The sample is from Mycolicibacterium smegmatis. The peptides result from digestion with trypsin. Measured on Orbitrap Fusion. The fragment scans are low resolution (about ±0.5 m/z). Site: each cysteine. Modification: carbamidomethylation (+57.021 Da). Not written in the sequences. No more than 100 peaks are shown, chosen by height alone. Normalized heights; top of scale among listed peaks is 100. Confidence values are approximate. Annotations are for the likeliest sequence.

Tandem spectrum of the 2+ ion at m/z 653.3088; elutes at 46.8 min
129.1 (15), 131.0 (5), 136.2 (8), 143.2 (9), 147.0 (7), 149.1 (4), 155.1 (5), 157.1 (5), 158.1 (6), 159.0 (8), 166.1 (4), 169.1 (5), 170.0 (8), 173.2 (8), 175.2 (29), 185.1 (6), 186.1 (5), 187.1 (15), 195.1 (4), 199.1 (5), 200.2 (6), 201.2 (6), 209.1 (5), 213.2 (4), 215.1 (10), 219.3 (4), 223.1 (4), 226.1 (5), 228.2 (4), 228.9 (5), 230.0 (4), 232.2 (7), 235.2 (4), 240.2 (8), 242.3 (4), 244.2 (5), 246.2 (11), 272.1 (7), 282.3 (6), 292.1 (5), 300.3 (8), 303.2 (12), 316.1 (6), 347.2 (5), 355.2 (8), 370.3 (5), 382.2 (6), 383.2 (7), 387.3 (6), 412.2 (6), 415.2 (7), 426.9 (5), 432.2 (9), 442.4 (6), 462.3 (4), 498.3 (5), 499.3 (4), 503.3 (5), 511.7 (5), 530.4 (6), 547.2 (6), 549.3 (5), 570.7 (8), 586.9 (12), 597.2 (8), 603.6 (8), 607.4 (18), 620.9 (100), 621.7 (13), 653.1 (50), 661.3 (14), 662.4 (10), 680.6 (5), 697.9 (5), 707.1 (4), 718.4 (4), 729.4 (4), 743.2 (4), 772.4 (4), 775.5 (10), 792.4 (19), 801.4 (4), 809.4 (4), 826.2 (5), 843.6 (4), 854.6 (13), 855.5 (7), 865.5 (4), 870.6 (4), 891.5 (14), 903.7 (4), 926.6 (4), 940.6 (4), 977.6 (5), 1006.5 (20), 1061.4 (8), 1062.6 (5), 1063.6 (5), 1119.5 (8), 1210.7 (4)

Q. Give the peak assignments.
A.
175.2  y1
303.2  y2
432.2  y3
547.2  y4
661.3  y5
792.4  y6
891.5  y7
1006.5  y8
1119.5  y9
187.1  b2
300.3  b3
157.1  y1-H2O
158.1  y1-NH3
169.1  b2-H2O
282.3  b3-H2O
159.0  a2
272.1  a3
387.3  a4

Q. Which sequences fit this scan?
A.
- VSLDVMNDEQR - 0.99

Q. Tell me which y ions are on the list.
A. y1, y2, y3, y4, y5, y6, y7, y8 and y9.